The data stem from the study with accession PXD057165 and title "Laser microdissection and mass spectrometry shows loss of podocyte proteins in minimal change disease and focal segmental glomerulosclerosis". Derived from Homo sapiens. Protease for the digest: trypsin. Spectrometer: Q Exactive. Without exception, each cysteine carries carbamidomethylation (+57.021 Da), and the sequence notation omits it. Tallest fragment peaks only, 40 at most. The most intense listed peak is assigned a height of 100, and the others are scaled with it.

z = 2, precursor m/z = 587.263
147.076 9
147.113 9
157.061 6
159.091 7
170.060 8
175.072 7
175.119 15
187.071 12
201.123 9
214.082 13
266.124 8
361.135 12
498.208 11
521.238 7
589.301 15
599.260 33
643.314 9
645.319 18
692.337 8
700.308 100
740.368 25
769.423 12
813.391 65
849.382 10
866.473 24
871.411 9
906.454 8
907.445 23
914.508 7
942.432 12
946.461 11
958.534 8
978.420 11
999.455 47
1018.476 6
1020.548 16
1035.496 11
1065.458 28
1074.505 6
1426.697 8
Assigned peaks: 175.119 = y1; 498.208 = y3; 599.260 = y4; 700.308 = y5; 813.391 = y6; 942.432 = y7; 999.455 = y8; 175.072 = b2; 361.135 = b4; 157.061 = b2-H2O; 214.082 = b3-H2O; 147.076 = a2; 187.071 = internal GE
Candidates:
  SSGELTTCYR, 99%
Chemical formula: C47H76N14O19S | Calculated mass: 1172.5132 Da | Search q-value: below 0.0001 | Protein: Collagen and calcium-binding EGF domain-containing protein 1 (CCBE1, Q6UXH8) | Taxon: Homo sapiens | Residues the ladder does not order: C8-Y9